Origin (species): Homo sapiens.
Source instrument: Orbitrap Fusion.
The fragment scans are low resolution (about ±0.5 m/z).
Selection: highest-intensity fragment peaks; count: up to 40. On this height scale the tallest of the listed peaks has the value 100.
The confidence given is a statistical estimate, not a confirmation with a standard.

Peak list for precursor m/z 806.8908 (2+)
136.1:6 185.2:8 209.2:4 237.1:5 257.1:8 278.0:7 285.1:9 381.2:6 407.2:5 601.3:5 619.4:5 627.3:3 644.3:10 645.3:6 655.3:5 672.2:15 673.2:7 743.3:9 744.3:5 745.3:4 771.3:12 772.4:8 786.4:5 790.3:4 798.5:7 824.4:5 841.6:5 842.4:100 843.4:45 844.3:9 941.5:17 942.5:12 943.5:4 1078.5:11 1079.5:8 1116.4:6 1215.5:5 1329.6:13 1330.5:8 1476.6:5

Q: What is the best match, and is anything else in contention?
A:
* YNEQHVPGSPFTAR[Label:13C(6)15N(4)], confident, 99%

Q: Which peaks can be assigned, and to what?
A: 185.2 = y1, 278.0 = b2, 407.2 = b3, 601.3 = y5, 644.3 = a5, 655.3 = b5-NH3, 672.2 = b5, 673.2 = b5 M+1, 743.3 = a6, 771.3 = b6, 824.4 = y8-H2O, 842.4 = y8, 843.4 = y8 M+1, 941.5 = y9, 942.5 = y9 M+1, 1078.5 = y10, 1079.5 = y10 M+1, 1329.6 = a12